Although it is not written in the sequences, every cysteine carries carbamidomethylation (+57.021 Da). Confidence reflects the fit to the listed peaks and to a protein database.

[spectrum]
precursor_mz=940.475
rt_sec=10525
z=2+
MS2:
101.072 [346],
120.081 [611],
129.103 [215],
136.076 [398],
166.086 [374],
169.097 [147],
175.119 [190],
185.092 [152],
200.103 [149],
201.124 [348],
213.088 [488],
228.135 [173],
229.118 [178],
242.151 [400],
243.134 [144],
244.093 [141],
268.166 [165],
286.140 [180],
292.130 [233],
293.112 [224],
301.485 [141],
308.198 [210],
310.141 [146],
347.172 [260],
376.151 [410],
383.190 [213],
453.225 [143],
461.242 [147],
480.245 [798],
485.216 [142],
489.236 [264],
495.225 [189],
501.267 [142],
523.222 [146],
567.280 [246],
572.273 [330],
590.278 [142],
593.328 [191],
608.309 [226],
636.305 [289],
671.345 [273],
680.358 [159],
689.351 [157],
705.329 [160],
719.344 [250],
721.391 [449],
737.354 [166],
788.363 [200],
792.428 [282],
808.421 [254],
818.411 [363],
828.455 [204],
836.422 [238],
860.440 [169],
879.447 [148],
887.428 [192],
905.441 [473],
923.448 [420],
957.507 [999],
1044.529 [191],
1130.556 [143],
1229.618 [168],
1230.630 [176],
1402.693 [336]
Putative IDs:
1) FPDYLTVSPPIGDLQAF - 98%
Formula: C90H130N18O26
Backbone bonds with an ion: 8 of 16
Order not shown by the fragments: F1-Y4, P9-I11, G12-D13, L14-A16
Marked peaks: 166.086 (y1) | 957.507 (y9) | 1044.529 (y10) | 523.222 (b4) | 636.305 (b5) | 737.354 (b6) | 836.422 (b7) | 923.448 (b8) | 1230.630 (b11) | 1402.693 (b13) | 347.172 (y3-H2O) | 461.242 (y4-NH3) | 719.344 (b6-H2O) | 818.411 (b7-H2O) | 905.441 (b8-H2O) | 495.225 (a4) | 608.309 (a5) | 808.421 (a7) | 268.166 (PIG internal) | 286.140 (IGD internal) | 308.198 (PPI internal) | 376.151 (PDY internal) | 480.245 (PPIGD internal) | 489.236 (PDYL internal) | 593.328 (PPIGDL internal) | 689.351 (PDYLTV internal) | 101.072 (imm Q) | 120.081 (imm F) | 136.076 (imm Y)

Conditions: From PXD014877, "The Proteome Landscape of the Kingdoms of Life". Experimental condition: organism: Gallus gallus; fraction: high-pH fraction 7. Proteolysis: trypsin. MS/MS on Q Exactive, fragmentation by HCD.